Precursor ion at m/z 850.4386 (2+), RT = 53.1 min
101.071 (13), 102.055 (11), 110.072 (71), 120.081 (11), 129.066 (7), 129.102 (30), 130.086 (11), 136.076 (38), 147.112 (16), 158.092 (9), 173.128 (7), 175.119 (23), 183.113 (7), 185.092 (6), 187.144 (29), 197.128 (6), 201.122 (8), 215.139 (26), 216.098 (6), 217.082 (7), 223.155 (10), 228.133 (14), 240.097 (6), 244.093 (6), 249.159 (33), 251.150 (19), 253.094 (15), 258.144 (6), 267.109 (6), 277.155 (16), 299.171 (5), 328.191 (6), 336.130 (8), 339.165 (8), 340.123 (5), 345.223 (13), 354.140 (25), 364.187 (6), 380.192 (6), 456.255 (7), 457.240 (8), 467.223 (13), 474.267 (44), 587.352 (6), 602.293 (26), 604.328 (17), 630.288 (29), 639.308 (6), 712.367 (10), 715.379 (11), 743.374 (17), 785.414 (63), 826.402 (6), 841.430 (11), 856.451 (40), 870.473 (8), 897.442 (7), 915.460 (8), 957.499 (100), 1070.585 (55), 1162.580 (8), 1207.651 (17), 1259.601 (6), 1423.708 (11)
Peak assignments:
ion	m/z
y9	957.50
immonium H	110.07
y7	785.41
y10	1070.59
y4	474.27
y8	856.45
immonium Y	136.08
a2	249.16
b5	630.29
internal LT-28	187.14
a5	602.29
internal LT	215.14
internal SEH	354.14
y1	175.12
internal HL	251.15
y11	1207.65
b6	743.37
y11^2	604.33
b2	277.16
internal ISEH	467.22
y3	345.22
y13	1423.71
a6	715.38
immonium E	102.06
prec-18^2	841.43
y13^2	712.37
internal HL-28	223.16
y1-17	158.09
b8	915.46
internal SEH-18	336.13
y4-17	457.24
internal IS	201.12
internal SE	217.08
y4-18	456.26
internal IS-28	173.13
internal IS-18	183.11
b8-18	897.44
internal EHL	380.19
internal EH	267.11
internal PV	197.13
b3	364.19
b7-18	826.40
Suggested sequence: YISEHLTAPVDELGR
P(correct): 99%
Alternatives: none in contention
Modified residues: none | Precursor error: +2.9 ppm | Share of listed intensity explained: 81% | Cleavages seen: 10 of 14 | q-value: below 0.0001 | Taxon: Drosophila melanogaster

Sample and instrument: Sample origin: Drosophila melanogaster. Proteolytic enzyme: trypsin. Note that the data were acquired on Q Exactive with HCD fragmentation.